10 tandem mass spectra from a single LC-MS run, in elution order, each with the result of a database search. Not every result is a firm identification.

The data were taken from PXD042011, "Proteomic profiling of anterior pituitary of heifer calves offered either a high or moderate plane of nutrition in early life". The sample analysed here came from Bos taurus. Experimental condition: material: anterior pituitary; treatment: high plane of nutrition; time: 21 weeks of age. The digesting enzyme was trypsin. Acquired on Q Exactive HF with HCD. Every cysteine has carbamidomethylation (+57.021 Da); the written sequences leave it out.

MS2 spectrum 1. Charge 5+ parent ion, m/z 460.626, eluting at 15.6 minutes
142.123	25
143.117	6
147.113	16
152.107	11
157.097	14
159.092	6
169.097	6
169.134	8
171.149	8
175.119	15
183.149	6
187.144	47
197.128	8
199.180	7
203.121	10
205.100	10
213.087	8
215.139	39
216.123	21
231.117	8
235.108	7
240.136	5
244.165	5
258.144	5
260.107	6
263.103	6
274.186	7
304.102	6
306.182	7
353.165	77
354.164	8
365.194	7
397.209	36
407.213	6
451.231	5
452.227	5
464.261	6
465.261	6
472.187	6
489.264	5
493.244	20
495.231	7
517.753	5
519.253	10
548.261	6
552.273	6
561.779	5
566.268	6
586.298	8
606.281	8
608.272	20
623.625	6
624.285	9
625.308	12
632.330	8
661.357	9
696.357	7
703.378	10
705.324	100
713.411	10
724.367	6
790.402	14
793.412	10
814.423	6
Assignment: TMVVHEKPDDLGRGGNEESTK, 0.90
Monoisotopic mass: 2298.0910 Da | Backbone bonds with an ion: 5 of 20 | Precursor neutral mass: 2298.094 Da
Interpreted peaks: 147.113 = y1, 159.092 = y3-H2O 2+, 205.100 = a2, 354.164 = y6 2+, 517.753 = y10 2+, 519.253 = b9 2+, 623.625 = y17 3+

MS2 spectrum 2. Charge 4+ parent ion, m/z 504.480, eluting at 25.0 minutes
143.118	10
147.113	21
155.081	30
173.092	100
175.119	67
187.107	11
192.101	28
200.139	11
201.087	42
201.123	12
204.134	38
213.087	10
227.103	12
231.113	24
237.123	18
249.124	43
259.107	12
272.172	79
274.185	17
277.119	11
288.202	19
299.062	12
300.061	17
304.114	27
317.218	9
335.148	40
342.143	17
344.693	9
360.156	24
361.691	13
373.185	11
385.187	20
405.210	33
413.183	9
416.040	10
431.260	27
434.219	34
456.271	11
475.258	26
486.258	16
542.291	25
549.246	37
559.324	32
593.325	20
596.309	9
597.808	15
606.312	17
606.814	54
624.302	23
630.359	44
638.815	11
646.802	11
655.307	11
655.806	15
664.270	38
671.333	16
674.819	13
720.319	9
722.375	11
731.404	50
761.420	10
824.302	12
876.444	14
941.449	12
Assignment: RWLHEINQNCDDVCR, 0.99
Monoisotopic mass: 2013.8898 Da | Backbone bonds with an ion: 10 of 14 | Precursor neutral mass: 2013.891 Da
Interpreted peaks: 175.119 = y1, 335.148 = y2, 361.691 = b5 2+, 434.219 = y3, 456.271 = b3, 475.258 = b7 2+, 549.246 = y4, 593.325 = b4, 596.309 = b9 2+, 664.270 = y5, 722.375 = b5, 824.302 = y6
Looks chimeric with: EFTAQNLGK, 2+, precursor 504.26. Ions: 147.113 = y1, 204.134 = y2, 277.119 = b2, 317.218 = y3, 431.260 = y4, 559.324 = y5, 630.359 = y6, 731.404 = y7

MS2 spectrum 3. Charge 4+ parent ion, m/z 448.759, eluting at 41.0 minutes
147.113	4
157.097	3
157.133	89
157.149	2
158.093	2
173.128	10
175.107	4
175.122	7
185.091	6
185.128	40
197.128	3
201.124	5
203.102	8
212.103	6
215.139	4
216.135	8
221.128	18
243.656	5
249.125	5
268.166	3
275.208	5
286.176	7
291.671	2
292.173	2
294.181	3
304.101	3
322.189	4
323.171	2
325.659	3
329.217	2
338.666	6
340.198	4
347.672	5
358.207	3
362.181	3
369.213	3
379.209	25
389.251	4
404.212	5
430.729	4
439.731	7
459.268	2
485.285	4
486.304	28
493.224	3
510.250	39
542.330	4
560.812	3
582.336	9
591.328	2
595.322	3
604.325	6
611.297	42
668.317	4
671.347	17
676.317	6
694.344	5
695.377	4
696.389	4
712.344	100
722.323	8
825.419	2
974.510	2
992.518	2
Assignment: SKLDFLRPYSVPNKK, 0.90
Monoisotopic mass: 1791.0043 Da | Backbone bonds with an ion: 8 of 14 | Precursor neutral mass: 1791.007 Da
Interpreted peaks: 147.113 = y1, 216.135 = b2, 243.656 = y4 2+, 275.208 = y2, 329.217 = b3, 389.251 = y3, 486.304 = y4, 560.812 = b9 2+, 595.322 = b10-H2O 2+, 604.325 = b10 2+
Looks chimeric with: ALTTMGFR, 2+, precursor 448.74. Ions: 185.128 = b2, 286.176 = b3, 322.189 = y2, 379.209 = y3, 510.250 = y4, 611.297 = y5, 712.344 = y6

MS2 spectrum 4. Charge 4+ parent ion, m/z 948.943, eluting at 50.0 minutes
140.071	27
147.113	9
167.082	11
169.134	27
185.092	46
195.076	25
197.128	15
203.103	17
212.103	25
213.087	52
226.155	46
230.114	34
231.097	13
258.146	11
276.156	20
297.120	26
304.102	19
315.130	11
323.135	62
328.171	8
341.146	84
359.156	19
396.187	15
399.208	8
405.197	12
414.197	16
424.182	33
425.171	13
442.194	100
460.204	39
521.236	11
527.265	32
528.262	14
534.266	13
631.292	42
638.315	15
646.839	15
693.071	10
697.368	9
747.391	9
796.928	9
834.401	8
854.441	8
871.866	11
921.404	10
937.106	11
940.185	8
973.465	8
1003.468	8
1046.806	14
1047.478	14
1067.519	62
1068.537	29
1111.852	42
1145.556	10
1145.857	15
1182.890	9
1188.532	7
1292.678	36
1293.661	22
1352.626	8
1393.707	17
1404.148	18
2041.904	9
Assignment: ETQTPVMAQPKEDEEEEDDVVTPKPPIEPEEEK, 0.90
Monoisotopic mass: 3791.7459 Da | Backbone bonds with an ion: 12 of 32 | Precursor neutral mass: 3791.743 Da
Interpreted peaks: 147.113 = y1, 169.134 = PV-CO internal, 197.128 = PV internal, 203.103 = y3 2+, 212.103 = TQ-H2O internal, 213.087 = b2-H2O, 226.155 = PK internal, 230.114 = TQ internal, 231.097 = b2, 258.146 = y2-H2O, 276.156 = y2, 328.171 = PVM internal, 341.146 = b3-H2O, 359.156 = b3, 399.208 = y10 3+, 405.197 = y3, 442.194 = b4-H2O, 460.204 = b4, 527.265 = PVMAQ internal, 534.266 = y9 2+, 631.292 = y5, 638.315 = b6-H2O, 646.839 = y11 2+, 697.368 = y12 2+, 1067.519 = y9, 1111.852 = y29 3+, 1145.556 = y30 3+, 1292.678 = y11, 1393.707 = y12, 1404.148 = y24 2+

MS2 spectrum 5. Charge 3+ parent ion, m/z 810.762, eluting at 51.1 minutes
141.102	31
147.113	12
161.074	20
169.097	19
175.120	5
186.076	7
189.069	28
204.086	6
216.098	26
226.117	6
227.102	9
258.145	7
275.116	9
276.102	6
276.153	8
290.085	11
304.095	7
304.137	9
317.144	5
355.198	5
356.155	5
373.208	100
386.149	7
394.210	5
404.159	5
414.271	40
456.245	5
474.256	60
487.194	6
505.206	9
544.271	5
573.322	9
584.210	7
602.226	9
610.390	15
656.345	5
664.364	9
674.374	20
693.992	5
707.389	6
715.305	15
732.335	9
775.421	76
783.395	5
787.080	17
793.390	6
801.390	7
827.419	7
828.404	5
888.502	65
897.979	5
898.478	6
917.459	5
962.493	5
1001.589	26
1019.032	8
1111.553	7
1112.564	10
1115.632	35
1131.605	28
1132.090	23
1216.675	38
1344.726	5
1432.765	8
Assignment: APPQLEAQQRPPEAAATLGLSER, 0.90
Monoisotopic mass: 2429.2663 Da | Backbone bonds with an ion: 9 of 22 | Precursor neutral mass: 2429.264 Da
Interpreted peaks: 141.102 = a2, 169.097 = b2, 175.120 = y1, 258.145 = GLS internal, 394.210 = b4, 544.271 = y5-NH3, 656.345 = y13 2+, 674.374 = y6, 775.421 = y7, 787.080 = y22 3+, 897.979 = y17 2+, 898.478 = y17 2+ iso1, 962.493 = y18 2+, 1019.032 = y19 2+, 1131.605 = y21 2+

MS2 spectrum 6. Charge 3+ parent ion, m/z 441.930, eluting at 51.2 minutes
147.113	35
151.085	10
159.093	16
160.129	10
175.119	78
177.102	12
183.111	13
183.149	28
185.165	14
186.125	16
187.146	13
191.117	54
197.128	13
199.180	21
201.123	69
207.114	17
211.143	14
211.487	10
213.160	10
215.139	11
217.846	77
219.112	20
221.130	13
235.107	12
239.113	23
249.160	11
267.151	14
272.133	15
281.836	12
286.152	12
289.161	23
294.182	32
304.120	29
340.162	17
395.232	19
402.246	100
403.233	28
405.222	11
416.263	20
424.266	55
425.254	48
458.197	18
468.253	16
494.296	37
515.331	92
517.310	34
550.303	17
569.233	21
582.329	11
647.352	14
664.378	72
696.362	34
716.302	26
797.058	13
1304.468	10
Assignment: DLKPQNLLINR, 0.95
Monoisotopic mass: 1322.7670 Da | Backbone bonds with an ion: 6 of 10 | Precursor neutral mass: 1322.768 Da
Interpreted peaks: 175.119 = y1, 201.123 = a2, 272.133 = y2-NH3, 289.161 = y2, 340.162 = PQN internal, 402.246 = y3, 405.222 = b7 2+, 468.253 = KPQN internal, 515.331 = y4, 582.329 = b5, 696.362 = b6
Looks chimeric with: THSDQFLVTFK, 3+, precursor 441.56. Ions: 147.113 = y1, 239.113 = b2, 294.182 = y2, 395.232 = y3, 494.296 = y4, 569.233 = b5, 716.302 = b6

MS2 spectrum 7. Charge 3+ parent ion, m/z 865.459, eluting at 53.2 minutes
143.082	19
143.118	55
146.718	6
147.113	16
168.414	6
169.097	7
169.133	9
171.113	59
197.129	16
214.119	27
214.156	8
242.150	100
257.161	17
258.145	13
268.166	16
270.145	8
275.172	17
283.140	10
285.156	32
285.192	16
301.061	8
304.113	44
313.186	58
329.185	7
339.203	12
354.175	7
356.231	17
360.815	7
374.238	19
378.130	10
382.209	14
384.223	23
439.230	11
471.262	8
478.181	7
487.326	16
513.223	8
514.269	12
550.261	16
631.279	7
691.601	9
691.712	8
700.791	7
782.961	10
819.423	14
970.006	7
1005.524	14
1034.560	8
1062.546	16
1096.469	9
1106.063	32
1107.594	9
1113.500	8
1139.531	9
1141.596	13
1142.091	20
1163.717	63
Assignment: AVAAASGGAGDAMESGKPGPVQVVLVQK, 0.90
Monoisotopic mass: 2593.3534 Da | Backbone bonds with an ion: 13 of 27 | Precursor neutral mass: 2593.355 Da
Interpreted peaks: 143.082 = AA internal, 143.118 = a2, 147.113 = y1, 169.133 = PV-CO internal, 171.113 = b2, 197.129 = PV internal, 214.119 = AAA internal, 214.156 = a3, 242.150 = b3, 257.161 = y2-H2O, 258.145 = y2-NH3, 275.172 = y2, 285.192 = y5-NH3 2+, 313.186 = b4, 356.231 = y3-H2O, 374.238 = y3, 382.209 = GPVQ internal, 384.223 = b5, 471.262 = b6, 487.326 = y4, 782.961 = y15 2+, 970.006 = y19 2+, 1005.524 = y20 2+, 1062.546 = y22 2+, 1106.063 = y23 2+, 1141.596 = y24 2+, 1142.091 = y24 2+ iso1, 1163.717 = y11

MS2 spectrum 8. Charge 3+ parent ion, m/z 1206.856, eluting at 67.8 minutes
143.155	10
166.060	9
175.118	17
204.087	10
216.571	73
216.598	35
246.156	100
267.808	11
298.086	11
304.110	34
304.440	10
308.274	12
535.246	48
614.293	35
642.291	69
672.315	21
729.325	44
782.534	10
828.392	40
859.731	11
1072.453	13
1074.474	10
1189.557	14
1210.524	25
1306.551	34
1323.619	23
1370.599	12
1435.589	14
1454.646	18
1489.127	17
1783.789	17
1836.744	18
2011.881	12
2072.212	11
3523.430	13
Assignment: FLDEHPGGEEVLMEQAGGDATESFEDVGHSSDAR, 0.90
Monoisotopic mass: 3617.5489 Da | Backbone bonds with an ion: 15 of 33 | Precursor neutral mass: 3617.546 Da
Interpreted peaks: 175.118 = y1, 246.156 = y2, 535.246 = y5, 614.293 = a5, 642.291 = b5, 672.315 = y6, 729.325 = y7, 828.392 = y8, 1072.453 = y10, 1210.524 = b11, 1306.551 = y12, 1323.619 = b12, 1435.589 = y13, 1454.646 = b13, 1489.127 = y29 2+, 1836.744 = y18, 2011.881 = b19

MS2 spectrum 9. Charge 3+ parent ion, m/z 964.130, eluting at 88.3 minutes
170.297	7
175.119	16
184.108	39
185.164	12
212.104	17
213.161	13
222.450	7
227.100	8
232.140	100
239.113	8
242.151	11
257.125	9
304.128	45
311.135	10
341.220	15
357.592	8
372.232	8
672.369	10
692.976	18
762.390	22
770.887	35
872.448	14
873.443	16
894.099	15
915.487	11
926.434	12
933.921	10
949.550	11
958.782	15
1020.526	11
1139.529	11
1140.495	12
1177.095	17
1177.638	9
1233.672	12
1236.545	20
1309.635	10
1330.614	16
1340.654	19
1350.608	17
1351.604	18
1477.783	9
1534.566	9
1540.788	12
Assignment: NPPGFAFVEFEDPRDAADAVRELDGR, 0.60
Precursor neutral mass: 2889.368 Da
Interpreted peaks: 175.119 = y1, 184.108 = a2, 212.104 = b2, 232.140 = y2, 762.390 = y14-NH3 2+, 770.887 = y14 2+, 915.487 = y8, 1350.608 = b12, 1351.604 = b12 iso1, 1540.788 = y14

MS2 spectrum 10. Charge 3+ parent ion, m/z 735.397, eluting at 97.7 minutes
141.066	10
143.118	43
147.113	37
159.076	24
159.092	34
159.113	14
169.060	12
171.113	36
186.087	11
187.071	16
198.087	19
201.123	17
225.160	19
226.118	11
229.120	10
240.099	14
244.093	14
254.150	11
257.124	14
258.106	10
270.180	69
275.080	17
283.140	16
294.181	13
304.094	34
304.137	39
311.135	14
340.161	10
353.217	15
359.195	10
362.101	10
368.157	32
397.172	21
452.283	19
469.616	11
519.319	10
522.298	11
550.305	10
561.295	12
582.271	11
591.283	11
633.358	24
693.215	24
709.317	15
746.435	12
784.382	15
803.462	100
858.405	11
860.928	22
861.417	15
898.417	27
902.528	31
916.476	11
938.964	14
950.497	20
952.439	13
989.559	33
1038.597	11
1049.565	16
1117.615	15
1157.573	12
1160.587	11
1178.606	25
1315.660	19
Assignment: GIVVSIICNMQSVGLNSTALK, 0.99
Monoisotopic mass: 2203.1705 Da | Backbone bonds with an ion: 10 of 20 | Precursor neutral mass: 2203.169 Da
Interpreted peaks: 143.118 = a2, 147.113 = y1, 171.113 = b2, 270.180 = b3, 519.319 = y5, 550.305 = y11-H2O 2+, 633.358 = y6, 746.435 = y7, 803.462 = y8, 902.528 = y9, 989.559 = y10, 1117.615 = y11